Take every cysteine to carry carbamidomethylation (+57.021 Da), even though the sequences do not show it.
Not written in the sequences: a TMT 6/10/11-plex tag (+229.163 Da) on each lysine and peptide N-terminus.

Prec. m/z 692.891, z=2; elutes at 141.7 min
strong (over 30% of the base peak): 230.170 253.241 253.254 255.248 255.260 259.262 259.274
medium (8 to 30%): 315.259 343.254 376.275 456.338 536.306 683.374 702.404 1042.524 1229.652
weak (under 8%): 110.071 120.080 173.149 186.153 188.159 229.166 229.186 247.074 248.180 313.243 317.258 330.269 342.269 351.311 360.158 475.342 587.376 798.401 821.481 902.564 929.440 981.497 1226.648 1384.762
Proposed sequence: ILMDFCK, firm, 99%
Modifications: only the fixed ones | Chemical formula: C57[13C]8H107N11[15N]2O15S2 | Explained intensity: 37% | Bond coverage: 6 of 6 | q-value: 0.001 | Protein: Small subunit ribosomal protein S22 (MGAL_10B065374, A0A8B6G750) | Residues: 341-347 | Organism: Mytilus galloprovincialis | Observed mass: 1383.767 Da
Peak labels: 120.080 (imm F), 230.170 (tag ion), 315.259 (a1+), 343.254 (b1+), 360.158 (int LMD), 376.275 (y1+), 456.338 (b2+), 536.306 (y2+), 587.376 (b3+), 683.374 (y3+), 702.404 (b4+), 798.401 (y4+), 929.440 (y5+), 1042.524 (y6+), 1384.762 (parent+)

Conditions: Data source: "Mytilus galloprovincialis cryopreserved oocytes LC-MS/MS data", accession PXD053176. Species: Mytilus galloprovincialis. Sample details: material: oocytes; multiplexed conditions: seawater control, DMSO 1.5 M, ethylene glycol 1.5 M, each cryoprotectant with flash freezing or monitored slow freezing; fraction: 7. Digestion of the proteins employed trypsin. The peptides were measured on LTQ Orbitrap Elite.